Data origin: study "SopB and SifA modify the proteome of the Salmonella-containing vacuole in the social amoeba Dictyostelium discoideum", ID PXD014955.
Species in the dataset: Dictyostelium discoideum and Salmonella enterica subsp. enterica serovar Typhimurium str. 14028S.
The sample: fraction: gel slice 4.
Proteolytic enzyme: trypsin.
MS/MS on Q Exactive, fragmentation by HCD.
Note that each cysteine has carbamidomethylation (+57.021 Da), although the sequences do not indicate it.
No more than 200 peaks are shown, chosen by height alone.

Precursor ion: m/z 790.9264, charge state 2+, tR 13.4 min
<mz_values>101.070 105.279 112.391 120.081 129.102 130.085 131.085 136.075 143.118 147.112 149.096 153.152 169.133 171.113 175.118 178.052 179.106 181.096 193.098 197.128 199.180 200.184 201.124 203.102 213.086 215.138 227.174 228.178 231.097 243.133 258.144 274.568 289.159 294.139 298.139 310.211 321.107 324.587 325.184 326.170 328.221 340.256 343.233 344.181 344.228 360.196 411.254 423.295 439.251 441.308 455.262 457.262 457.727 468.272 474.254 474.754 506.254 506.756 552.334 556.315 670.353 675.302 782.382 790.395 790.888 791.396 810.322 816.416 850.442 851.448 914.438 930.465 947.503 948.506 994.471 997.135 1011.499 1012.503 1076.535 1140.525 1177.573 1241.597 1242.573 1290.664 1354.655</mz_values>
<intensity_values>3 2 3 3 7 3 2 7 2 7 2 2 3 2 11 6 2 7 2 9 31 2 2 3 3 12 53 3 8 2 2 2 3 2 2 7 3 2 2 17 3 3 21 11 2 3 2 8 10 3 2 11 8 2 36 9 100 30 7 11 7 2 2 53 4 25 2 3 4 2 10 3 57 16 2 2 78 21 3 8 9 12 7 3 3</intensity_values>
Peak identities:
m/z 506.254: y_9(2+)
m/z 1011.499: y_9
m/z 947.503: y_9-CH4SO
m/z 227.174: b_2
m/z 474.254: y_9-CH4SO(2+)
m/z 199.180: a_2
m/z 506.756: y_9(2+)+i
m/z 1012.503: y_9+i
m/z 326.170: internal-LTE-H2O
m/z 948.506: y_9-CH4SO+i
m/z 215.138: internal-LT
m/z 1241.597: y_11
m/z 556.315: y_5
m/z 175.118: y_1
m/z 344.181: internal-LTE
m/z 457.262: internal-LLTE
m/z 914.438: y_8
m/z 474.754: y_9-CH4SO(2+)+i
m/z 197.128: internal-PV
m/z 423.295: b_4-H2O
m/z 231.097: internal-TE
m/z 1140.525: y_10
m/z 457.727: y_8(2+)
m/z 310.211: internal-LLT-H2O
m/z 552.334: b_5-H2O
m/z 670.353: y_6
m/z 850.442: y_8-CH4SO
m/z 441.308: b_4
m/z 1076.535: y_10-CH4SO
m/z 213.086: internal-TE-H2O
m/z 228.178: b_2+i
m/z 328.221: internal-LLT
m/z 340.256: b_3
m/z 1290.664: y_12-CH4SO
m/z 360.196: y_3
m/z 289.159: y_2
m/z 203.102: internal-TE-CO
m/z 169.133: internal-PV-CO
m/z 1354.655: y_12
m/z 171.113: internal-VA
m/z 143.118: internal-VA-CO
m/z 200.184: a_2+i
m/z 994.471: y_9-NH3
m/z 851.448: y_8-CH4SO+i
Call: ILLTEPPM(+15.99)NPVANR [confident]
Modifications: oxidation on M8
Theoretical neutral mass: 1579.8392 Da
Protein match: Actin-related protein 2 (arpB, O96621)
Position in protein: 105-118
Protein's organism: Dictyostelium discoideum
Residues whose order the peaks leave open: P7-M8, P10-V11